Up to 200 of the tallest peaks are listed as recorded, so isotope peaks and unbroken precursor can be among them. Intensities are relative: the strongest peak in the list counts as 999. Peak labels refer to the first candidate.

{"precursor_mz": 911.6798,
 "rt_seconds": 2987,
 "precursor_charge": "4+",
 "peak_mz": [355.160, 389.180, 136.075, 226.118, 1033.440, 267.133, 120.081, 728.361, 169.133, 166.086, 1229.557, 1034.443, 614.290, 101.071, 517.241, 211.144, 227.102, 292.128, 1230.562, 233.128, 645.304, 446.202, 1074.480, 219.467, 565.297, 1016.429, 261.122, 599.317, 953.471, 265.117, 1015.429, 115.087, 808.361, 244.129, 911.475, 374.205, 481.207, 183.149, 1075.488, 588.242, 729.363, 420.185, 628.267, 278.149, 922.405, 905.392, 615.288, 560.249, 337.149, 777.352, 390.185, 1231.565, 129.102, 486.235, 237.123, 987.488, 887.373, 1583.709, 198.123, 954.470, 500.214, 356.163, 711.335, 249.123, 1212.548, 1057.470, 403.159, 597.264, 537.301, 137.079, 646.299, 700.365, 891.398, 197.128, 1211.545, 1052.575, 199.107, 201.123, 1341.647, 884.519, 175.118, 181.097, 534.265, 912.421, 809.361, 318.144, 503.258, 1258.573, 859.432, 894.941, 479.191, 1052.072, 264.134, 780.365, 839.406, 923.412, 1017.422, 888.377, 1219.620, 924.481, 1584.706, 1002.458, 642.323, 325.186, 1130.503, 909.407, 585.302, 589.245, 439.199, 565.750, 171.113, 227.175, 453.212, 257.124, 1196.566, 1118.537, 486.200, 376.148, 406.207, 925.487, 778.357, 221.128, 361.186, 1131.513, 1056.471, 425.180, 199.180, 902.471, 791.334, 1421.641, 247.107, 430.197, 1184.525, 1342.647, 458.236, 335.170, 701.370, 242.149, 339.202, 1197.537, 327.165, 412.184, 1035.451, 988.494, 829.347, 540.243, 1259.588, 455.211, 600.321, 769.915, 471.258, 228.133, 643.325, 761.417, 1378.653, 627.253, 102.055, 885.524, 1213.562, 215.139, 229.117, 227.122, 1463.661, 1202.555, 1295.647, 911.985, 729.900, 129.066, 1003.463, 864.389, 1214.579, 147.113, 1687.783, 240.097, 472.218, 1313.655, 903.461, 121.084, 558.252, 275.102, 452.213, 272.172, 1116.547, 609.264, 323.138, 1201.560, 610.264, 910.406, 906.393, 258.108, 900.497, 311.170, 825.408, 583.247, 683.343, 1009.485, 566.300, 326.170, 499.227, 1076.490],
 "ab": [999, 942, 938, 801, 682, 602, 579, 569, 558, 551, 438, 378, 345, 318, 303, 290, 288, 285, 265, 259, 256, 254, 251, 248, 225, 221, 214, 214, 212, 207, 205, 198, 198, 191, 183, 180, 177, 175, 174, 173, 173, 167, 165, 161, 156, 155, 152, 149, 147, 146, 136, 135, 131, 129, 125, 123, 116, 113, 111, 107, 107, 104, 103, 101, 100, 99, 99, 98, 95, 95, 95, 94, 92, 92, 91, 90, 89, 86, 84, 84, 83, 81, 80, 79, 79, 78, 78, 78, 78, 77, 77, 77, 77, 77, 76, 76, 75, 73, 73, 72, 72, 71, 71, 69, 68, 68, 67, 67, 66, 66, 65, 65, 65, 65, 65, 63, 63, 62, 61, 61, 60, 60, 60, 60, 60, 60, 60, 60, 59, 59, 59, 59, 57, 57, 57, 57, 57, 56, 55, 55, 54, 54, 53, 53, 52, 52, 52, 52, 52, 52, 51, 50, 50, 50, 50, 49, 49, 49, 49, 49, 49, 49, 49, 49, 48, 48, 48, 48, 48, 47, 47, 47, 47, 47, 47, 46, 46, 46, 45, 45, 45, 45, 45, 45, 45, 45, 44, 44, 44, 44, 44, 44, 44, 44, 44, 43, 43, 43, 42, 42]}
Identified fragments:
* 166.086 = y1+ +F
* 267.133 = y2+ +T
* 430.197 = y3+ +Y
* 558.252 = y4+ +Q
* 1074.480 = y8+
* 1202.555 = y9+ +Q
* 1687.783 = y13+
* 425.180 = b4+
* 588.242 = b5+ +Y
* 905.392 = b8+ +GPY
* 1033.440 = b9+ +Q
* 1130.503 = b10+ +P
* 1229.557 = b11+ +V
* 1583.709 = b14+ +PEQ
* 249.123 = y2-H2O+
* 412.184 = y3-H2O+
* 540.243 = y4-H2O+
* 1056.471 = y8-H2O+
* 1057.470 = y8-NH3+
* 1184.525 = y9-H2O+
* 627.253 = b6-H2O+
* 887.373 = b8-H2O+
* 1015.429 = b9-H2O+
* 1211.545 = b11-H2O+
* 560.249 = a5+
* 1201.560 = a11+
* 318.144 = internal YGP
* 325.186 = internal QPV
* 326.170 = internal VPE
* 337.149 = internal PEQ-H2O
* 339.202 = internal QPL
* 355.160 = internal PEQ
* 374.205 = internal PLY
* 389.180 = internal PYQ
* 420.185 = internal QYQ
* 446.202 = internal GPYQ
* 452.213 = internal PEQP
* 471.258 = internal PLYP
* 481.207 = internal YGPY
* 486.235 = internal PYQP
* 517.241 = internal QPYQ
* 565.297 = internal PEQPL
* 583.247 = internal YQQY
* 585.302 = internal PYQPV
* 599.317 = internal PLYPQ
* 614.290 = internal PQPYQ
* 728.361 = internal PEQPLY
* 777.352 = internal PYQPQY
* 808.361 = internal PQYQQY
* 101.071 = Q immonium
* 102.055 = E immonium
* 120.081 = F immonium
* 136.075 = Y immonium
* 121.084 = F immonium M+1
* 137.079 = Y immonium M+1
* 356.163 = internal PEQ M+1
* 390.185 = internal PYQ M+1
* 566.300 = internal PEQPL M+1
* 589.245 = b5+ M+1
* 600.321 = internal PLYPQ M+1
* 615.288 = internal PQPYQ M+1
* 729.363 = internal PEQPLY M+1
* 778.357 = internal PYQPQY M+1
* 809.361 = internal PQYQQY M+1
* 888.377 = b8-H2O+ M+1
* 906.393 = b8+ M+1
* 1016.429 = b9-H2O+ M+1
* 1034.443 = b9+ M+1
* 1035.451 = b9+ M+2
* 1075.488 = y8+ M+1
* 1076.490 = y8+ M+2
* 1131.513 = b10+ M+1
* 1212.548 = b11-H2O+ M+1
* 1213.562 = b11-H2O+ M+2
* 1230.562 = b11+ M+1
* 1231.565 = b11+ M+2
* 1584.706 = b14+ M+1
Suggested sequence: FGYGYGPYQPVPEQPLYPQPYQPQYQQYTF
Confidence: fairly high, 90%
Error: +3.5 ppm
Protein: Statherin (STATH, P02808)
Location: 33-62
Order not shown by the fragments: F1-G4, G6-Y8, P12-Q14, P15-Y17, P18-Y21, P23-Q26

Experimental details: Taxonomy: Homo sapiens. Proteolytic enzyme: trypsin.